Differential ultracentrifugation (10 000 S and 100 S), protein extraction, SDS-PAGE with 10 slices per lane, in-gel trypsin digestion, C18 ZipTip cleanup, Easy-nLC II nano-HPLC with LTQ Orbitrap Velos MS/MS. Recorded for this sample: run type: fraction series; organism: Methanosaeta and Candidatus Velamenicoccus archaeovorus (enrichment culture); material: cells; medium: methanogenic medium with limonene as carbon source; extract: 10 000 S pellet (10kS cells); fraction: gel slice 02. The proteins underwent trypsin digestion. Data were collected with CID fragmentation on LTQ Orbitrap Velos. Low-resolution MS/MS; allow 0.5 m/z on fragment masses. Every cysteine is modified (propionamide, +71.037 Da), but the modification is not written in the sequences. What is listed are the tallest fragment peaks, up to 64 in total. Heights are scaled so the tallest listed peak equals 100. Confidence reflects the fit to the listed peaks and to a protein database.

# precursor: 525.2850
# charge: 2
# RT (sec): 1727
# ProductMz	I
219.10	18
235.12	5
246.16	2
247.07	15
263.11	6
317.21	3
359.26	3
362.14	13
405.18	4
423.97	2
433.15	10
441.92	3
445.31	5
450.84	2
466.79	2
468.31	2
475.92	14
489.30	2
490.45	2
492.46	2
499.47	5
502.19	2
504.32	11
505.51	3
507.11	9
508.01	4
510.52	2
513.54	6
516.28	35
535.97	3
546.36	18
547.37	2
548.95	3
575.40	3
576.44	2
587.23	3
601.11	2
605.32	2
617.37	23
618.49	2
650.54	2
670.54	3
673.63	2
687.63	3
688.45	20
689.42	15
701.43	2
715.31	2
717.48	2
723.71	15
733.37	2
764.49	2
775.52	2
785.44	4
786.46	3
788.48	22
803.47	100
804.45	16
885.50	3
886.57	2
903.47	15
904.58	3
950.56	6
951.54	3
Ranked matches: {"VFDAATQAVK": 0.99}
Mods: none
Chemical formula: C47H76N12O15
Theoretical neutral mass: 1048.5553 Da
Bond coverage: 9 of 9
Measured neutral mass: 1048.555 Da
Order taken from the database: none
Ions assigned:
a2	219.10
y2	246.16
b2	247.07
y3	317.21
b3	362.14
a4	405.18
b4	433.15
y4	445.31
y9^2+	475.92
b5	504.32
b5 isotope	505.51
prec-H2O^2+	516.28
y5	546.36
y5 isotope	547.37
b6-H2O	587.23
b6	605.32
y6	617.37
y6 isotope	618.49
y7	688.45
b7-H2O	715.31
b7	733.37
y8-H2O	785.44
y8	803.47
b8	804.45
b9-H2O	885.50
b9-H2O isotope	886.57
b9	903.47
b9 isotope	904.58
y9	950.56
y9 isotope	951.54